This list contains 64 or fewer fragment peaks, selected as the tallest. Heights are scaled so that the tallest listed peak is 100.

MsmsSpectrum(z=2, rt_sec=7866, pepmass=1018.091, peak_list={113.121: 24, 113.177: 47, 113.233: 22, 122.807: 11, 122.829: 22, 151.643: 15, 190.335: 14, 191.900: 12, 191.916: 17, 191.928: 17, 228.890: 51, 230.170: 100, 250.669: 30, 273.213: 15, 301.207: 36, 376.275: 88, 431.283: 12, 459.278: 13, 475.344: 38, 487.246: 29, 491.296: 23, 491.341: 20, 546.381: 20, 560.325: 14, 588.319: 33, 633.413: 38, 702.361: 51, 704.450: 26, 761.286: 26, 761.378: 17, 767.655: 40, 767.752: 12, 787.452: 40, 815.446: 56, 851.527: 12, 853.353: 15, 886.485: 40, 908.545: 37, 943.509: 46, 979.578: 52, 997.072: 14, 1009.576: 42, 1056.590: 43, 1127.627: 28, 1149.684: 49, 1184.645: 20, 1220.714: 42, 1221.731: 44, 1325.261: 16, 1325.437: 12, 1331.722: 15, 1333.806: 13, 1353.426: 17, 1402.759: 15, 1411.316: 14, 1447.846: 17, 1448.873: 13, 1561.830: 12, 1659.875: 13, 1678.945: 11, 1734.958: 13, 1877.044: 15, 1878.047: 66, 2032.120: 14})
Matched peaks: 376.275 y1 +K[+229.1629]; 475.344 y2 +V; 546.381 y3 +A; 633.413 y4 +S; 704.450 y5 +A; 851.527 y6 +F; 908.545 y7 +G; 979.578 y8 +A; 1149.684 y10 +GI; 1220.714 y11 +A; 1333.806 y12 +I; 1447.846 y13 +N; 1734.958 y16 +GTE; 301.207 b1 +[+229.1629]-A; 459.278 b3 +GT; 588.319 b4 +E; 702.361 b5 +N; 815.446 b6 +I; 886.485 b7 +A; 943.509 b8 +G; 1056.590 b9 +I; 1127.627 b10 +A; 1184.645 b11 +G; 1331.722 b12 +F; 1402.759 b13 +A; 273.213 a1; 431.283 a3; 560.325 a4; 787.452 a6; 1009.576 prec-NH3 2+; 230.170 tag ion
Sequences that fit:
#1 [+229.1629]-AGTENIAGIAGFASAVK[+229.1629]	90%
Modified residues: a TMT 6/10/11-plex tag on the N-terminus and a TMT 6/10/11-plex tag on K17; Cleavages seen: 15 of 16; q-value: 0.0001; Residues the ladder does not order: G2-T3

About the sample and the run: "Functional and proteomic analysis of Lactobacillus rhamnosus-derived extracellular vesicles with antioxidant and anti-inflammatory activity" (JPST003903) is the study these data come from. Sample from Lacticaseibacillus rhamnosus. Sample details: strain: BS-Pro-8 (KCTC 15876BP); material: bacterial vesicles (extracellular vesicles and cell-derived vesicles, pooled); method: TMT 6-plex, nano-LC C18, Orbitrap Exploris 480; tmt channels: extracellular vesicles and cell-derived vesicles. Protease for the digest: trypsin. Spectra were acquired by HCD fragmentation.